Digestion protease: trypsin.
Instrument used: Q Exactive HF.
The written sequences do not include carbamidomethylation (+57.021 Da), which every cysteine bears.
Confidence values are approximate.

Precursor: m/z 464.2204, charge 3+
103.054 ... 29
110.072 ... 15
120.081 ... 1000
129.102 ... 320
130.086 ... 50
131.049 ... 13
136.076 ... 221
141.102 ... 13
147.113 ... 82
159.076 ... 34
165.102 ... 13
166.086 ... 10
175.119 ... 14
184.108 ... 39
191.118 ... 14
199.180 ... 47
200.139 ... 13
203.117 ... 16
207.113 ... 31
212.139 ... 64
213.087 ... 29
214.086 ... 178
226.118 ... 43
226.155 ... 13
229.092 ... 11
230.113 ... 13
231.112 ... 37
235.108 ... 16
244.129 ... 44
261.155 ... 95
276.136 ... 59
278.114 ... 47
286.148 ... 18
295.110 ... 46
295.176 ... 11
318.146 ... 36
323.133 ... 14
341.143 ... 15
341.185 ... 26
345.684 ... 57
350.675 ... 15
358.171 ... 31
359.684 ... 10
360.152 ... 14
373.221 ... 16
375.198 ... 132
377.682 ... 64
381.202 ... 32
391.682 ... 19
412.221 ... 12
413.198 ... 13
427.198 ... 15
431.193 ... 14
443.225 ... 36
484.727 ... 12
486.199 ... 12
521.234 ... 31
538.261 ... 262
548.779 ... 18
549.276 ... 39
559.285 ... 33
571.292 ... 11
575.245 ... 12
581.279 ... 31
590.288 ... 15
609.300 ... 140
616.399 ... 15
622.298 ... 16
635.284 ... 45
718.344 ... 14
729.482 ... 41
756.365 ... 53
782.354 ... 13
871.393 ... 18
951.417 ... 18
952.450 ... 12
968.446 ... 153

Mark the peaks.
m/z 147.113: y1 +K
m/z 261.155: y2 +N
m/z 375.198: y3 +N
m/z 538.261: y4 +Y
m/z 609.300: y5 +A
m/z 756.365: y6 +F
m/z 871.393: y7 +D
m/z 968.446: y8 +P
m/z 484.727: y8++
m/z 548.779: y9++ +K
m/z 622.298: y10++ +M(+15.99)
m/z 295.110: b2 +FM(+15.99)
m/z 635.284: b5 +KPD
m/z 318.146: b5++
m/z 782.354: b6 +F
m/z 391.682: b6++
m/z 427.198: b7++ +A
m/z 129.102: y1-H2O
m/z 130.086: y1-NH3
m/z 244.129: y2-NH3
m/z 358.171: y3-NH3
m/z 521.234: y4-NH3
m/z 951.417: y8-NH3
m/z 590.288: y10-CH4SO++
m/z 231.112: b2-CH4SO
m/z 952.450: b8-CH4SO
m/z 207.113: int AY-CO
m/z 213.087: int PD
m/z 226.155: int KP
m/z 229.092: int NN
m/z 235.108: int AY
m/z 276.136: int M(+15.99)K
m/z 278.114: int YN
m/z 360.152: int PDF
m/z 431.193: int PDFA
m/z 120.081: imm F
m/z 136.076: imm Y

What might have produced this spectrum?
  FM(+15.99)KPDFAYNNK | 99%

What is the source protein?
Apolipophorins (100120378, A0A7M7G5E8), residues 2434 to 2444.

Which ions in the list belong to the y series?
y1, y2, y3, y4, y5, y6, y7, y8, y9 and y10.